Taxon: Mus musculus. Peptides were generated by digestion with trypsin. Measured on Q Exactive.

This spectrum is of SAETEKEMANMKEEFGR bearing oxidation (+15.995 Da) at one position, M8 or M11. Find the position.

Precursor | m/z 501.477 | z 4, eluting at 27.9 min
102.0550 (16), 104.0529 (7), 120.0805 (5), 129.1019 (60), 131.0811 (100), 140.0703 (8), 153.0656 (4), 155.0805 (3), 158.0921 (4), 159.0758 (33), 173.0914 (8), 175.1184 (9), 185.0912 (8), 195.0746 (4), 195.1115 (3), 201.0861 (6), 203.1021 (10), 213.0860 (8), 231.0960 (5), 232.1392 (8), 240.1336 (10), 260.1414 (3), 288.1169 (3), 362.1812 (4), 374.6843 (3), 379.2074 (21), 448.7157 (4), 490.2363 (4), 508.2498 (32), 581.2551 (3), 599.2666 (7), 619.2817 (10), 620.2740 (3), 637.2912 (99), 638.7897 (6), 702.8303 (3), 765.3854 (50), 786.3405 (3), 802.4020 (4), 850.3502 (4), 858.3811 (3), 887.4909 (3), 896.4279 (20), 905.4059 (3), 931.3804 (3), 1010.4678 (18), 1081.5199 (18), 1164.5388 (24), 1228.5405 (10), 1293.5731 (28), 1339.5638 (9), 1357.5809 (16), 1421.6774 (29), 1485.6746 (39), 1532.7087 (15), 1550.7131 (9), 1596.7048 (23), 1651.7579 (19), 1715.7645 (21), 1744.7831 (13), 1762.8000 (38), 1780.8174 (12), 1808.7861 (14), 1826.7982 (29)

M8, not M11, is consistent with y7++ at 448.7157, y7 at 896.4279 and y8 at 1010.4678. It sits on M8: SAETEKEM(ox)ANMKEEFGR.

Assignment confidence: almost certain, 99%
Identified fragments: 102.0550 (imm(E)) | 104.0529 (imm(M)) | 120.0805 (imm(F)) | 131.0811 (a2) | 158.0921 (y1-NH3) | 159.0758 (b2) | 173.0914 (AE-CO internal) | 175.1184 (y1) | 201.0861 (AE internal) | 203.1021 (ET-CO internal) | 213.0860 (ET-H2O internal) | 231.0960 (ET internal) | 232.1392 (y2) | 260.1414 (MK internal) | 288.1169 (b3) | 362.1812 (y3-NH3) | 374.6843 (y6-NH3++) | 379.2074 (y3) | 448.7157 (y7++) | 490.2363 (y4-H2O) | 508.2498 (y4) | 619.2817 (y5-H2O) | 637.2912 (y5) | 765.3854 (y6) | 858.3811 (y14++) | 896.4279 (y7) | 1010.4678 (y8) | 1164.5388 (y10-CH4SO) | 1228.5405 (y10) | 1339.5638 (y11-H2O) | 1357.5809 (y11) | 1421.6774 (y12-CH4SO) | 1485.6746 (y12) | 1550.7131 (y13-CH4SO) | 1596.7048 (y13-H2O) | 1651.7579 (y14-CH4SO) | 1715.7645 (y14) | 1780.8174 (y15-CH4SO) | 1826.7982 (y15-H2O)